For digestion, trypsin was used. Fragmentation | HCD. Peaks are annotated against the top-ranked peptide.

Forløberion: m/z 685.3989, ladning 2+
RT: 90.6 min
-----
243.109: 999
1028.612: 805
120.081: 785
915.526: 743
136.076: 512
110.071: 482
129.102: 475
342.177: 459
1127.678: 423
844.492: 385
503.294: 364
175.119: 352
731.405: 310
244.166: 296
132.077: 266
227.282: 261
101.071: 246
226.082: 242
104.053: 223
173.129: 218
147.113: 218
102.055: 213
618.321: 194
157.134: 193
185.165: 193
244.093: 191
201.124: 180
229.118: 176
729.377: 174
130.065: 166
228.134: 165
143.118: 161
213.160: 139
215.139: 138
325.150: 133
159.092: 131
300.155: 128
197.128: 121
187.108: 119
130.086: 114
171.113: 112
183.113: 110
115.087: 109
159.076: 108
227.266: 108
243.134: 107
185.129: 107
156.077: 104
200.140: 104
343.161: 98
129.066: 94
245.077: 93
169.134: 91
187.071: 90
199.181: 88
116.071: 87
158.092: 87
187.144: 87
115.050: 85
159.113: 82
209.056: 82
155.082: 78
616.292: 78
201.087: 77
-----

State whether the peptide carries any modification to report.
The answer is no.

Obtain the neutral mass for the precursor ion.
By the relation M = (m/z − 1.00728) × 2, M is 1368.783 Da.

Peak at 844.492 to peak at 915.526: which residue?
A residue mass of 71.037, that of alanine (A), matches the observed gap of 71.034.

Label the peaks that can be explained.
175.119: y1 +R, 503.294: y5, 618.321: y6 +D, 731.405: y7 +L, 844.492: y8 +L, 915.526: y9 +A, 1028.612: y10 +I, 1127.678: y11 +V, 243.109: b2 +NQ, 342.177: b3 +V, 158.092: y1-17, 226.082: b2-17, 325.150: b3-17, 101.071: Imm-Q

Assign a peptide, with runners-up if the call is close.
NQVIALLDSGALR
Certainty: very likely

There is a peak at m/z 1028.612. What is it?
m/z 1028.612 = y10; the last 10 residues (IALLDSGALR), charge 1+.

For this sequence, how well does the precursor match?
Calculated m/z: 685.3935; error: +7.8 ppm.